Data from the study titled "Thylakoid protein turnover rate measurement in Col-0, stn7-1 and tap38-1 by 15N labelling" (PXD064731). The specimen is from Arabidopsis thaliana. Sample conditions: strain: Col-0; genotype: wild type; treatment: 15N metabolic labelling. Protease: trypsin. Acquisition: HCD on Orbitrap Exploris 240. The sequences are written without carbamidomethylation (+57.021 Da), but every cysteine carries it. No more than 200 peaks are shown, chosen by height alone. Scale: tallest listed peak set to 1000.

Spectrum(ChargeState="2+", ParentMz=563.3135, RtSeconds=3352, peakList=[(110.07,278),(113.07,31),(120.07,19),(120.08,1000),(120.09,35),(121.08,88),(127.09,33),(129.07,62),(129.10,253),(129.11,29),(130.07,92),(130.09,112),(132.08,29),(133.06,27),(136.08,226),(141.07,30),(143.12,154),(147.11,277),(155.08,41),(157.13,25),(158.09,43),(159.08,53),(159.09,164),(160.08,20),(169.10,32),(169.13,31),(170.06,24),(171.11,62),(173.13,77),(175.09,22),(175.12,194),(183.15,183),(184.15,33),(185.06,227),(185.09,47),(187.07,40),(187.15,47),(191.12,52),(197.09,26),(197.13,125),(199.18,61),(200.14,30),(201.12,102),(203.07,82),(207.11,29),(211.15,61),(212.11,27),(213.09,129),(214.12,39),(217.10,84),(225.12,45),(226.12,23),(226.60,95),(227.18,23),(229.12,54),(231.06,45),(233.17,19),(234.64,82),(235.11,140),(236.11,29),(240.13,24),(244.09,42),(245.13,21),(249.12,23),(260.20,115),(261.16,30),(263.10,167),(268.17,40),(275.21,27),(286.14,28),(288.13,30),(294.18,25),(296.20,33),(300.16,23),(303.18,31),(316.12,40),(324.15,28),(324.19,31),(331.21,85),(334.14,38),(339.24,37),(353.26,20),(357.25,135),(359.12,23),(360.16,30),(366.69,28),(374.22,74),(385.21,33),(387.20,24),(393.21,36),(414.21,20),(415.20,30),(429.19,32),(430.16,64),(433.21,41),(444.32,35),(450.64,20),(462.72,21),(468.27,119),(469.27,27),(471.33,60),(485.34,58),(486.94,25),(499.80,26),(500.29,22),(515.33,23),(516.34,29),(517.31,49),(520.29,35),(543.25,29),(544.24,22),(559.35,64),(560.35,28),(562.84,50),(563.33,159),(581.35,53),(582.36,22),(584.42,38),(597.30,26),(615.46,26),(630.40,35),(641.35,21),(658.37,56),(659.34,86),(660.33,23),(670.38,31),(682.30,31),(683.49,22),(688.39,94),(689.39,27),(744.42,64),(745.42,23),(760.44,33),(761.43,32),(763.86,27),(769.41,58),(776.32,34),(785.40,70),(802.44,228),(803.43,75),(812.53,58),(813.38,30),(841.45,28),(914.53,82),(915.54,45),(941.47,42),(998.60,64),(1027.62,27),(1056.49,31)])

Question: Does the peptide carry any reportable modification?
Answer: Yes. Modification(s): cyclisation to pyroglutamate on the N-terminus.

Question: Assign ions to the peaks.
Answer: 147.11 [y1 +K], 260.20 [y2 +I], 444.32 [y4 +AI], 559.35 [y5 +D], 688.39 [y6 +E], 802.44 [y7 +N], 225.12 [b2 +(-17.03)-QL], 324.19 [b3 +V], 682.30 [b6 +NED], 129.10 [y1-H2O], 130.09 [y1-NH3], 670.38 [y6-H2O], 785.40 [y7-NH3], 393.21 [y7-NH3(2+)], 207.11 [b2-H2O], 197.13 [a2], 296.20 [a3], 560.35 [y5 13C], 689.39 [y6 13C]

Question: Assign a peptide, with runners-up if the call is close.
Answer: (-17.03)-QLVNEDAIIK
Certainty: almost certain, 99%
Probable second peptide in the scan: DDPDFTWEVVKPLK (3+, m/z 563.63): 231.06 [b2], 357.25 [y3], 485.34 [y4], 584.42 [y5], 812.53 [y7], 998.60 [y8]